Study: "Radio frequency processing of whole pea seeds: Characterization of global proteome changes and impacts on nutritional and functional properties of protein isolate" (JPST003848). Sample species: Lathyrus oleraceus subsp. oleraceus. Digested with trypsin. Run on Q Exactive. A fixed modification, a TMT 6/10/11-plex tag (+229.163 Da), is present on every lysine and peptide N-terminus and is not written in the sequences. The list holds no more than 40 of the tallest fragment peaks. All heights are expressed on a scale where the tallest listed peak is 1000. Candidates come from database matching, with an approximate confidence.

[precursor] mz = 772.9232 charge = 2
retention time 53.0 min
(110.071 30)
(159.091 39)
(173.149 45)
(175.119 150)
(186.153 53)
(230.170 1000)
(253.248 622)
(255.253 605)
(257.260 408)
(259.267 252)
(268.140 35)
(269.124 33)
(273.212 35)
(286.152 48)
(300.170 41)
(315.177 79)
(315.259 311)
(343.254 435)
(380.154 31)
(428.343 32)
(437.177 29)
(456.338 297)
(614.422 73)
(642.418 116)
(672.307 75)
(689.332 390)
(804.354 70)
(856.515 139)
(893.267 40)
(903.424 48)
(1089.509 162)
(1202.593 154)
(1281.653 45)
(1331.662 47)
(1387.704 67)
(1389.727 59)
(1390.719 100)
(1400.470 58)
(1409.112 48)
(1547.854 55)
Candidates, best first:
* IIWVDNSGQQR: very strong
Precursor error: +0.6 ppm; Backbone bonds with an ion: 6 of 10; Protein match: GS catalytic domain-containing protein (KIW84_062061, A0A9D4W628); Location: 418-428; Organism: Pisum sativum; Precursor neutral mass: 1543.832 Da
Peaks accounted for: imm. W 159.091, y1 175.119, cleaved tag 230.170, y2-NH3 286.152, a1 315.259, b1 343.254, a2 428.343, b2 456.338, a3 614.422, b3 642.418, y6-NH3 672.307, y6 689.332, y7 804.354, b5 856.515, y8 903.424, y9 1089.509, y10 1202.593